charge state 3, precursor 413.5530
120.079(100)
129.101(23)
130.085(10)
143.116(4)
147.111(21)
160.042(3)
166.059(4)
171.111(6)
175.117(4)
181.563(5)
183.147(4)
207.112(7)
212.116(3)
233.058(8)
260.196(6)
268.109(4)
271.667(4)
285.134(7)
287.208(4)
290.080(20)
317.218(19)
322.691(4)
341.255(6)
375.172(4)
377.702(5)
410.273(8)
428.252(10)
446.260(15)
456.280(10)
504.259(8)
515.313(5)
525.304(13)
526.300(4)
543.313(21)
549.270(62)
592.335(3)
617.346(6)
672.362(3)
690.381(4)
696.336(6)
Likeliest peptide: KVLDSFCEGLK [almost certain, 99%]
Mods: none; Formula: C55H91N13O17S; Calculated monoisotopic mass: 1237.6377 Da; Explained intensity: 78%; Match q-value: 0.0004; Protein match: Hemoglobin fetal subunit beta (P02081); Protein positions: 65-75
Fragment matches: 120.079 is imm(F), 129.101 is y1-H2O+, 130.085 is y1-NH3+, 143.116 is internal GL-CO, 147.111 is y1+, 171.111 is internal GL, 233.058 is internal CE, 260.196 is y2+, 290.080 is internal CEG, 317.218 is y3+, 341.255 is b3+, 428.252 is y4-H2O+, 446.260 is y4+, 456.280 is b4+, 525.304 is b5-H2O+, 543.313 is b5+, 549.270 is y5+, 690.381 is b6+, 696.336 is y6+

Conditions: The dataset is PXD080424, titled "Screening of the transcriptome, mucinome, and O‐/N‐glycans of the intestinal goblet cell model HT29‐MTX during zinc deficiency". Source organism: Homo sapiens. Protease: trypsin. Tandem mass spectra were obtained on Orbitrap Eclipse by means of HCD fragmentation.